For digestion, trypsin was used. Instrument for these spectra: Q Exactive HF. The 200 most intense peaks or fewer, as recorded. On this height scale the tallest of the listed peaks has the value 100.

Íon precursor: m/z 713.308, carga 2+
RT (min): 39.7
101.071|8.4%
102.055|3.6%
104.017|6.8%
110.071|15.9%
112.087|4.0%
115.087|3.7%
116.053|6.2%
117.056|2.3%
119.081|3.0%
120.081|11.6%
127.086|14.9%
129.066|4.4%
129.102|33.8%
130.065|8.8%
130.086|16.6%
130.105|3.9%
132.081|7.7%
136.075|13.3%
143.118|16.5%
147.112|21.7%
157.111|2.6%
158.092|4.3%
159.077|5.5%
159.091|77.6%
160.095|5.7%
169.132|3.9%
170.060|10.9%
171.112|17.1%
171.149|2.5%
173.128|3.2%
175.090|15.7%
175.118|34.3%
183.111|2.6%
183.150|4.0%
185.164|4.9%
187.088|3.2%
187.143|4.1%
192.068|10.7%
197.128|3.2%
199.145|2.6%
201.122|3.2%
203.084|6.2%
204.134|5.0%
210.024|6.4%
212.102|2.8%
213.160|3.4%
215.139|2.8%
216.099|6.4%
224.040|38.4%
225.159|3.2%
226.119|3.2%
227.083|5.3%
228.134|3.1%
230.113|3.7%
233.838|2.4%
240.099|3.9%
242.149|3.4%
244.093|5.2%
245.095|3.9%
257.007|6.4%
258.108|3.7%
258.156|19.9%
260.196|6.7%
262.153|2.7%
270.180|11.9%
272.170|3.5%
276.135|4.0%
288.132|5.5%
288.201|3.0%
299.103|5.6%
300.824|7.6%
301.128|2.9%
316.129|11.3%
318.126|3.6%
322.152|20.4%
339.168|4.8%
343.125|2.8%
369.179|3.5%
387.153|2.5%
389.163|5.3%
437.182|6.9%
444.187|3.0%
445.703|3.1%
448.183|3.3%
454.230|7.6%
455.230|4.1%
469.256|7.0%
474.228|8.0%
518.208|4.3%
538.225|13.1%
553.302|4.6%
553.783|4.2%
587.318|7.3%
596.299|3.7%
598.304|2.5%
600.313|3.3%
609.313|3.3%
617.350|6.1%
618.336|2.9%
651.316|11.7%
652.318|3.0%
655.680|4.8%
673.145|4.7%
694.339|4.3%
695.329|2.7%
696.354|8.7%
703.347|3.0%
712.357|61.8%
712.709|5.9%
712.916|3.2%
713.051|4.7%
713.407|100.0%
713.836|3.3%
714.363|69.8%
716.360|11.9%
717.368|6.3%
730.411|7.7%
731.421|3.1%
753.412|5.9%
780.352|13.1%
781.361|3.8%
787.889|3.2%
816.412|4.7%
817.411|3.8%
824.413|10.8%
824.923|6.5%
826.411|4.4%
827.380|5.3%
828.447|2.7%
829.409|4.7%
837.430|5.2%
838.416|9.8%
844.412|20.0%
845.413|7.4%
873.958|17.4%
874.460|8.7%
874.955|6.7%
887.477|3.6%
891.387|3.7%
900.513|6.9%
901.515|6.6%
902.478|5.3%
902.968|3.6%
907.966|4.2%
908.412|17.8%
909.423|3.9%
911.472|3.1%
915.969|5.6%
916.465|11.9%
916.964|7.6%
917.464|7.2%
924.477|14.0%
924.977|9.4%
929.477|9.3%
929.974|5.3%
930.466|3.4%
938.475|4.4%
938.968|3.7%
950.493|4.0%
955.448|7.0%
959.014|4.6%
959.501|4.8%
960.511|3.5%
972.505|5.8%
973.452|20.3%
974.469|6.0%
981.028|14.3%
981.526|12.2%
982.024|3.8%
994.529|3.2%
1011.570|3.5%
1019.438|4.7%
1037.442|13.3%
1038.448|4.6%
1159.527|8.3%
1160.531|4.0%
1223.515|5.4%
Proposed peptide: AMWEQELTDM(ox)R
Reliability: 99%
Next best: none
Mods: oxidation on M10
Matched intensity: 26%
Bond coverage: 9 of 10
Measured neutral mass: 1424.601 Da
Fragment matches: 175.118 is y1, 322.152 is y2, 437.182 is y3, 538.225 is y4, 651.316 is y5, 780.352 is y6, 908.412 is y7, 1037.442 is y8, 1223.515 is y9, 203.084 is b2, 389.163 is b3, 518.208 is b4, 158.092 is y1-NH3, 258.156 is y2-CH4SO, 474.228 is y4-CH4SO, 844.412 is y7-CH4SO, 891.387 is y7-NH3, 445.703 is y7-H2O(2+), 973.452 is y8-CH4SO, 1019.438 is y8-H2O, 1159.527 is y9-CH4SO, 175.090 is a2, 444.187 is internal WEQ, 101.071 is immonium Q, 102.055 is immonium E, 112.087 is immonium R-NH3, 159.091 is immonium W, 160.095 is immonium W iso1, 652.318 is y5 iso1, 781.361 is y6 iso1, 845.413 is y7-CH4SO iso1, 909.423 is y7 iso1, 1038.448 is y8 iso1, 1160.531 is y9-CH4SO iso1